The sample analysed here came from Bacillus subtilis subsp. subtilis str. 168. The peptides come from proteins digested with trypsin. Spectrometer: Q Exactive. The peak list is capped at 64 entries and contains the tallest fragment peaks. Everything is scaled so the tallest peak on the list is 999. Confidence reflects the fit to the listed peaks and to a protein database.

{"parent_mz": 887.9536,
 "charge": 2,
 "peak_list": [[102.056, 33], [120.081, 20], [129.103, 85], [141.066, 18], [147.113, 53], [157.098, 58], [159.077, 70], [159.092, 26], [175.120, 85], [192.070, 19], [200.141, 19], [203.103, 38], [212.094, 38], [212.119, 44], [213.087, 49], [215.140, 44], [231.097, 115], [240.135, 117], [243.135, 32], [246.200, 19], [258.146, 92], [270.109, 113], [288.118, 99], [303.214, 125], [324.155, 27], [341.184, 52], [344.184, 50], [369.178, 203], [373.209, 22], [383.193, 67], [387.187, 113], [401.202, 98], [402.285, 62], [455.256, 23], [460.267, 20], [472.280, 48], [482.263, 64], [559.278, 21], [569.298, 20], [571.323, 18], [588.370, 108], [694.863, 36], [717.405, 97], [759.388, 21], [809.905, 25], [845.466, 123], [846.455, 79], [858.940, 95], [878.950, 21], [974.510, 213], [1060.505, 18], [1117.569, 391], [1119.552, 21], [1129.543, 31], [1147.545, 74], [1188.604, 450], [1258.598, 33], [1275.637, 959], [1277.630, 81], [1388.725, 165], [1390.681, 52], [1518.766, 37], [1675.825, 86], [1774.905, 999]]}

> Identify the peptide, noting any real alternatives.
  VGTELSAE[Methyl]EQEWVRK | highly likely, 90%

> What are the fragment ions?
* 1774.905 = p
* 1275.637 = y10
* 1188.604 = y9
* 1117.569 = y8
* 974.510 = y7
* 369.178 = b4-H2O
* 1388.725 = y11
* 303.214 = y2
* 845.466 = y6
* 240.135 = b3-H2O
* 231.097 = TE internal
* 270.109 = GTE-H2O internal
* 387.187 = b4
* 588.370 = y4
* 288.118 = GTE internal
* 401.202 = GTEL internal
* 717.405 = y5
* 258.146 = b3
* 1675.825 = y14
* 129.103 = a2
* 159.077 = GT internal
* 482.263 = b5-H2O
* 402.285 = y3
* 157.098 = b2
* 147.113 = y1
* 344.184 = TEL internal
* 213.087 = TE-H2O internal
* 215.140 = EL-CO internal
* 203.103 = TE-CO internal
* 694.863 = y11++
* 1258.598 = y10-NH3
* 102.056 = immonium E
* 243.135 = EL internal
* 159.092 = immonium W
* 809.905 = y13++
* 759.388 = y12++
* 559.278 = y8++
* 878.950 = p-H2O++
* 569.298 = b6-H2O
* 141.066 = GT-H2O internal

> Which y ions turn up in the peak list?
y1, y2, y3, y4, y5, y6, y7, y8, y9, y10, y11, y12, y13 and y14.

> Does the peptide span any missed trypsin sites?
1, namely after R14.

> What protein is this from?
Glutamate--tRNA ligase (gltX, P22250), residues 351 to 365.

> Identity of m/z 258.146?
The signal at m/z 258.146 is annotated b3: the first 3 residues (VGT), charge 1+.